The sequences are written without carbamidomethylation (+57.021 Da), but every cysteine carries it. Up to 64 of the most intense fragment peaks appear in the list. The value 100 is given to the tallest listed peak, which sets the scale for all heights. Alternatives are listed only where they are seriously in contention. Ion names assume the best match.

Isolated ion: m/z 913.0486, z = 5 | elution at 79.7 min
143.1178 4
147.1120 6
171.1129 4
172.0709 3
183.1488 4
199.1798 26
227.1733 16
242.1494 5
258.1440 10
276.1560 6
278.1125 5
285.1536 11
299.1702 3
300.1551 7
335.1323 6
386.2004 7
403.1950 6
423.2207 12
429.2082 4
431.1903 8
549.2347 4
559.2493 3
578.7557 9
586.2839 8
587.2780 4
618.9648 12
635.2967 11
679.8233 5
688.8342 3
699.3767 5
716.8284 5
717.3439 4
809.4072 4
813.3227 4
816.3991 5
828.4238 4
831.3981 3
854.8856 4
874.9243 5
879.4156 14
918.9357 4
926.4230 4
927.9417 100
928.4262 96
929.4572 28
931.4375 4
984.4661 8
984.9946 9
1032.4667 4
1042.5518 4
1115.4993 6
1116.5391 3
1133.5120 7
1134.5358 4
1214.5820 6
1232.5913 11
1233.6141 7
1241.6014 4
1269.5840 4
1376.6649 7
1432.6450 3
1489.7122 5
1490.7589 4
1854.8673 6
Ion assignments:
y1	147.1120
y2	276.1560
y3	423.2207
y4	586.2839
y5	699.3767
y6	828.4238
y7	929.4572
y8	1042.5518
y14++	879.4156
y15	1854.8673
y15++	927.9417
y15+++	618.9648
y16++	984.4661
b2	227.1733
b7	816.3991
b8	931.4375
b9	1032.4667
b10	1133.5120
b11	1232.5913
b13	1376.6649
b13++	688.8342
b14	1489.7122
b15++	809.4072
b16++	874.9243
y2-H2O	258.1440
y15-H2O++	918.9357
b10-H2O	1115.4993
b11-H2O	1214.5820
b13-H2O++	679.8233
a2	199.1798
int. GL-CO	143.1178
int. GL	171.1129
int. NG	172.0709
int. LQ	242.1494
int. YN	278.1125
int. NGL	285.1536
int. GLQ	299.1702
int. ALD	300.1551
int. YNG	335.1323
int. SGLQ	386.2004
Assignment: LIMYSAHDTTVSGLQMALDVYNGLLPPYASCHLTELYFEK (almost certain, 99%)
PTMs: only the fixed ones
Monoisotopic mass: 4560.2055 Da
Error: +0.2 ppm
Matched intensity: 65%
Backbone bonds with an ion: 21 of 39
Protein: Prostatic acid phosphatase (ACP3, P15309)
Residues: 283-322
Species: Homo sapiens
Measured neutral mass: 4560.207 Da
Order not shown by the fragments: M3-H7, S12-G13, A17-L24, P27-H32

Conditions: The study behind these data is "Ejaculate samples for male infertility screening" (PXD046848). Sample from Homo sapiens. enzyme=trypsin. The mass spectrometer was Q Exactive HF.